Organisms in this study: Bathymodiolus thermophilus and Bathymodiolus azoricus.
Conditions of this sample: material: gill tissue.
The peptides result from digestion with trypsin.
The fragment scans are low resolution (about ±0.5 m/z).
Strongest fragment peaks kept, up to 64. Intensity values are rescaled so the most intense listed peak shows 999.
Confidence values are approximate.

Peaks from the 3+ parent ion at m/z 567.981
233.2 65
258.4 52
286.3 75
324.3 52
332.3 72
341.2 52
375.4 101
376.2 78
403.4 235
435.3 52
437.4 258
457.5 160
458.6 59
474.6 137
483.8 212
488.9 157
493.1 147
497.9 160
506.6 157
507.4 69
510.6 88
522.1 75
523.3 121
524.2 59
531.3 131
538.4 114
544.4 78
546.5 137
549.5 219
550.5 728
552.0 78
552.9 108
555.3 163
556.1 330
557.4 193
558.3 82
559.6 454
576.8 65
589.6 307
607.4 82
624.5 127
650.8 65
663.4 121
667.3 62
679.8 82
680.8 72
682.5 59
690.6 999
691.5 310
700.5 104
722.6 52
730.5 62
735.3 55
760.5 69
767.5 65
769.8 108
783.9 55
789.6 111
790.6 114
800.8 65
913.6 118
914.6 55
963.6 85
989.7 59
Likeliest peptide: ELVLTENNVTTEVLK (confidence 0.99)
Explained intensity: 36%
Bonds covered: 5 of 14
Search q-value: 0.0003
Precursor neutral mass: 1700.921 Da
Interpreted peaks: 324.3 (b3-H2O); 437.4 (b4-H2O); 457.5 (b8++); 497.9 (b9-H2O++); 538.4 (b5-H2O); 557.4 (b10++); 589.6 (y5); 624.5 (y11++); 663.4 (b12-H2O++); 690.6 (y6); 691.5 (y6 isotope); 730.5 (y13++); 769.8 (b14-H2O++); 789.6 (y7); 913.6 (b8); 914.6 (b8 isotope)